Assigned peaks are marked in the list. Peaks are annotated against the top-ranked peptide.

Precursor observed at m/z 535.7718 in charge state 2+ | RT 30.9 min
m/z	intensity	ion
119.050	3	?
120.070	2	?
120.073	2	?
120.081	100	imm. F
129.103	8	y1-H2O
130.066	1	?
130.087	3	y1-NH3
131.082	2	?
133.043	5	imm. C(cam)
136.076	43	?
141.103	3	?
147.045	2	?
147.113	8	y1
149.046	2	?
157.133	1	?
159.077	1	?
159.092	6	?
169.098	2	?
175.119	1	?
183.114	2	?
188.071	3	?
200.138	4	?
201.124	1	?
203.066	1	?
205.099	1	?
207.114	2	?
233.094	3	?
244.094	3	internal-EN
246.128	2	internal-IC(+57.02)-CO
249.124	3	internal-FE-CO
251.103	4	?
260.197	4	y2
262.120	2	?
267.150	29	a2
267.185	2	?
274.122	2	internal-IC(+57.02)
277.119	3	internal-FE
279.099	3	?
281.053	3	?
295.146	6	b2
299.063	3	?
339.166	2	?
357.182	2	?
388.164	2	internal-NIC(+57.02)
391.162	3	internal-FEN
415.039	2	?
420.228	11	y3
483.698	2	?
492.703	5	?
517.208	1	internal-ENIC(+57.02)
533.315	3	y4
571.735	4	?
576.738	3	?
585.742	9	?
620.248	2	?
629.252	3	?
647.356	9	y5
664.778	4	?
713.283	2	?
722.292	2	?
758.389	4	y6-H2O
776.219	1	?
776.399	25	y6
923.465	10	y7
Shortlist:
  FFENIC(+57.02)LK, firm, 99%
Mods: carbamidomethylation on C6
Mass error: +2.2 ppm
Matched intensity: 62%
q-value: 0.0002
Observed mass: 1069.529 Da

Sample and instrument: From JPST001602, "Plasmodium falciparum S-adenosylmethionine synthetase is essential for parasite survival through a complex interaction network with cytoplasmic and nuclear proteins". Conditions of this sample: organism: Plasmodium falciparum; strain: NF54; extract: streptavidin pull-down of biotinylated proteins; method: nanoLC-MS/MS Orbitrap Exploris 480 DDA positive mode. Proteins were cut into peptides with trypsin. Fragmentation | HCD.